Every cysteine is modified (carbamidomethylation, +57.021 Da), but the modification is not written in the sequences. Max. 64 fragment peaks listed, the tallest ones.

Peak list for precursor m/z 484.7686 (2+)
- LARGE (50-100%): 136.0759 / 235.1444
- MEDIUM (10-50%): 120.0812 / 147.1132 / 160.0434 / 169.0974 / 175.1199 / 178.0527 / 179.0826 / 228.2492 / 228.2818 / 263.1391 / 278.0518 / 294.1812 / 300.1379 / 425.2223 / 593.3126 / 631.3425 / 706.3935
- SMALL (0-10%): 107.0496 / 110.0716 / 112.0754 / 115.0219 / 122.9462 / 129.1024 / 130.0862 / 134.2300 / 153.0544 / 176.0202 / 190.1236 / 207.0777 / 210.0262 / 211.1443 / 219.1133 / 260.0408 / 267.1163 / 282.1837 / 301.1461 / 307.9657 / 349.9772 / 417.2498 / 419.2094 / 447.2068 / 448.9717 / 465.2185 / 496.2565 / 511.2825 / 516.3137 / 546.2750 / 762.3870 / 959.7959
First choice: YVIPAMFK, probability 0.99
Modified residues: none
Mass error: +2.6 ppm
Explained intensity: 63%
Bonds covered: 6 of 7
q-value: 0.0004
Stretches of unproven order: Y1-V2
Identified fragments: 136.0759 (Y immonium), 235.1444 (a2), 593.3126 (y5), 263.1391 (b2), 706.3935 (y6), 169.0974 (int PA), 300.1379 (int PAM), 294.1812 (y2), 147.1132 (y1), 425.2223 (y3), 120.0812 (F immonium), 447.2068 (int PAMF), 129.1024 (y1-18), 496.2565 (y4), 130.0862 (y1-17), 282.1837 (int IPA), 211.1443 (int IP)

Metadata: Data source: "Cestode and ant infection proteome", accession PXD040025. Derived from Temnothorax nylanderi. Proteins were digested with trypsin. Mass spectrometer: Q Exactive HF. Fragmentation method: HCD.